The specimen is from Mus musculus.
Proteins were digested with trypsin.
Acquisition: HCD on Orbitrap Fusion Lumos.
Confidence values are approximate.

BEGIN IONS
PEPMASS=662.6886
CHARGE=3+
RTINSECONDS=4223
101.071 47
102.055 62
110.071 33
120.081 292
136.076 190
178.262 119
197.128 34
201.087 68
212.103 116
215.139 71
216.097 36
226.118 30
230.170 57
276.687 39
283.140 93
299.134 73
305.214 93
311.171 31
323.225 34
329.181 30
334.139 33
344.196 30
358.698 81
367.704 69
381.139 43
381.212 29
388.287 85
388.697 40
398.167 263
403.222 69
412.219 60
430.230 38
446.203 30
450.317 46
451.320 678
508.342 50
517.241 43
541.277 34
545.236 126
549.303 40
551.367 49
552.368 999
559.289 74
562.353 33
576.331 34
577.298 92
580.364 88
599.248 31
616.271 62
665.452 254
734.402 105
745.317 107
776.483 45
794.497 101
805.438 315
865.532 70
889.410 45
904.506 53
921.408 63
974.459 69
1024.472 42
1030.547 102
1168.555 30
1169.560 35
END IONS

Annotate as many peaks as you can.
  101.071 imm Q
  102.055 imm E
  120.081 imm F
  197.128 int. IT-H2O
  201.087 int. AE
  212.103 int. PN
  215.139 int. IT
  216.097 int. SQ
  276.687 y2²⁺
  283.140 int. PNA
  305.214 tag ion
  311.171 b3-H2O
  329.181 b3
  334.139 int. ADF
  398.167 int. PNAD
  412.219 b4-H2O
  430.230 b4
  451.320 y1
  545.236 int. PNADF
  549.303 a5
  552.368 y2
  559.289 b5-H2O
  577.298 b5
  616.271 int. PNADFA
  665.452 y3
  776.483 y4-H2O
  794.497 y4
  865.532 y5
  974.459 b9

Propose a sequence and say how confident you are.
LSQTFPNADFAEITK[TMTpro] (almost certain, 99%)

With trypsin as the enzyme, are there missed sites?
No missed cleavages.

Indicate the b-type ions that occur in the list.
b3, b4, b5 and b9.

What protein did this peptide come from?
Albumin (Alb, P07724), residues 243 to 257.